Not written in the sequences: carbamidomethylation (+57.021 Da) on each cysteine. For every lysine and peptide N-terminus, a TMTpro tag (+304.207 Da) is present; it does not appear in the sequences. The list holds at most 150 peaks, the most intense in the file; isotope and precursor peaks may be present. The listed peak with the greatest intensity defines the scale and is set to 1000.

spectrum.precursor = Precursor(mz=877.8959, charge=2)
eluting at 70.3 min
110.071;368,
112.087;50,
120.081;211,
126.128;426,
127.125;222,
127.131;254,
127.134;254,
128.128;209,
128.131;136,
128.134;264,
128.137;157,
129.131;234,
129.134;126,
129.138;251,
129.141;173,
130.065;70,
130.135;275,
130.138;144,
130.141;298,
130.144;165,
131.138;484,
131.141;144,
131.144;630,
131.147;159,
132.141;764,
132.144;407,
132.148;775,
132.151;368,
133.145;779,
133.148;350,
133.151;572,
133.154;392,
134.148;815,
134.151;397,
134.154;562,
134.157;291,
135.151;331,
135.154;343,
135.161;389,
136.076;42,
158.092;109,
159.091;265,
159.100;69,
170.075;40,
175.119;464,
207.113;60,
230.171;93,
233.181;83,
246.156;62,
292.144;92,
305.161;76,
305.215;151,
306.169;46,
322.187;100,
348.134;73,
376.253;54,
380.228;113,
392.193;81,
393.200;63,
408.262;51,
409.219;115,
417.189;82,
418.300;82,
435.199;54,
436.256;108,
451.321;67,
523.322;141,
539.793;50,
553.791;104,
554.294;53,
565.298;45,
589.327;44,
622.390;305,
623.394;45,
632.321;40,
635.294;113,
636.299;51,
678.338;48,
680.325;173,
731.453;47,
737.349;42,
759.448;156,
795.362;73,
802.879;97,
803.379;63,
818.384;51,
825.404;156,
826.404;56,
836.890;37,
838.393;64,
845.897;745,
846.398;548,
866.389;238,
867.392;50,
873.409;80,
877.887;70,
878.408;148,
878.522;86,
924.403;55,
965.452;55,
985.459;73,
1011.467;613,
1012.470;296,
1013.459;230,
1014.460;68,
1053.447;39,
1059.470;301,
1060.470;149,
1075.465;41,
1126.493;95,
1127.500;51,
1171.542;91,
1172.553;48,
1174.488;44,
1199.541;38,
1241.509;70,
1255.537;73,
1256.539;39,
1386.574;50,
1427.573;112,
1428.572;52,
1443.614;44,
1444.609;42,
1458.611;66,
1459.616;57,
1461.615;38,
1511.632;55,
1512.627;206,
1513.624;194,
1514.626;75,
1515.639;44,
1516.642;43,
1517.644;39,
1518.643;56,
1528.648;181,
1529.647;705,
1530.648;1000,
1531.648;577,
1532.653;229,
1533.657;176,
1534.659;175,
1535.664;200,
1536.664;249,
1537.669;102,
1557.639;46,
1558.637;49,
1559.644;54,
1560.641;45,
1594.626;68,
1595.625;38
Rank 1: MEDGEFWM(+15.99)SFR
Confidence: almost certain
Also possible: none
Mods: oxidation on M8 | Molecular formula: C72[13C]7H112N16[15N]2O23S2 | Error: +0.4 ppm | Bond coverage: 10 of 10 | Species: Homo sapiens | Precursor neutral mass: 1753.777 Da | Residues whose order the peaks leave open: none
Assigned peaks: tag reporter = 134.148 | tag reporter = 133.145 | tag reporter = 132.148 | tag reporter = 132.141 | precursor-CH4SO^2 = 845.897 | tag reporter = 131.144 | y8-CH4SO = 1011.467 | tag reporter = 133.151 | tag reporter = 134.154 | precursor-CH4SO^2 isotope = 846.398 | tag reporter = 131.138 | y1 = 175.119 | tag reporter = 126.128 | tag reporter = 132.144 | tag reporter = 134.151 | tag reporter = 133.154 | tag reporter = 135.161 | tag reporter = 132.151 | tag reporter = 133.148 | tag reporter = 135.154 | tag reporter = 135.151 | tag reporter = 130.141 | y8-CH4SO isotope = 1012.470 | tag reporter = 134.157 | tag reporter = 130.135 | immonium W = 159.091 | tag reporter = 128.134 | tag reporter = 127.131 | tag reporter = 127.134 | tag reporter = 129.138 | b5 = 866.389 | tag reporter = 129.131 | b6 = 1013.459 | tag reporter = 127.125 | immonium F = 120.081 | tag reporter = 128.128 | b3 = 680.325 | tag reporter = 129.141 | tag reporter = 130.144 | tag reporter = 131.147 | tag reporter = 128.137 | y6-CH4SO = 825.404 | tag ion = 305.215 | tag reporter = 131.141 | tag reporter = 130.138 | tag reporter = 128.131 | tag reporter = 129.134 | y3 = 409.219 | y1-NH3 = 158.092 | b1 = 436.256 | y2 = 322.187 | y9-CH4SO = 1126.493 | a7 = 1171.542 | y3-NH3 = 392.193 | y2-NH3 = 305.161 | y10-CH4SO = 1255.537 | a6 = 985.459 | b6 isotope = 1014.460 | a5 = 838.393 | y6-CH4SO isotope = 826.404 | a1 = 408.262 | y9-CH4SO isotope = 1127.500 | b5 isotope = 867.392 | immonium R-NH3 = 112.087 | y5-CH4SO = 678.338 | a7 isotope = 1172.553 | b2 = 565.298 | b4 = 737.349 | y8 = 1075.465 | y10-CH4SO isotope = 1256.539 | b7 = 1199.541

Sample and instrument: Taxonomy: Homo sapiens. The proteins were cleaved with trypsin. Fragmentation mode: HCD.